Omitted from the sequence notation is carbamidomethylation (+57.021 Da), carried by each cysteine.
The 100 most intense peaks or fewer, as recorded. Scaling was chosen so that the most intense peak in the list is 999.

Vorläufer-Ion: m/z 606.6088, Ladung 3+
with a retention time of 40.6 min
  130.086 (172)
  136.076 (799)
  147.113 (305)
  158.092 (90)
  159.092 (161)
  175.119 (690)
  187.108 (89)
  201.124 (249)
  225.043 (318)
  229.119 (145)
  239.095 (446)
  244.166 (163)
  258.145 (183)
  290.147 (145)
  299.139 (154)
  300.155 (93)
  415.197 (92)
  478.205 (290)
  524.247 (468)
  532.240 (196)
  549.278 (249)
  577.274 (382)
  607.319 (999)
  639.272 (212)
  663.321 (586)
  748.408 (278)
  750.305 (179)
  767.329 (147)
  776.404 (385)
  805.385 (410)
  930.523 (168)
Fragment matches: y1 (175.119), y2 (290.147), y4 (524.247), y5 (639.272), y6 (767.329), b4 (478.205), b5 (577.274), b7 (805.385), y1-NH3 (158.092), y6-NH3 (750.305), a5 (549.278)
Likeliest peptide: [Gln->pyro-Glu]-QQTHVLDVM[Oxidation]QDSFDR - near certain, 99%
Chemical formula: C76H116N22O28S | Calculated monoisotopic mass: 1816.8050 Da | Precursor error: -0.2 ppm | Intensity explained: 35% | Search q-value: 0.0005 | Protein's organism: Equus caballus | Observed mass: 1816.805 Da | Order taken from the database: Q1-H4, L6-D7, V8-M9, S12-F13

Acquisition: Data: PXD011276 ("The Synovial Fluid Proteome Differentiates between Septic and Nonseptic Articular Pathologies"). Biological source: Equus caballus. Experimental condition: material: synovial fluid; health: osteochondrosis; extract: ProteoMiner low-abundance protein enrichment, on-bead tryptic digest. The enzyme used for digestion was trypsin. What were the spectra measured on? Q Exactive.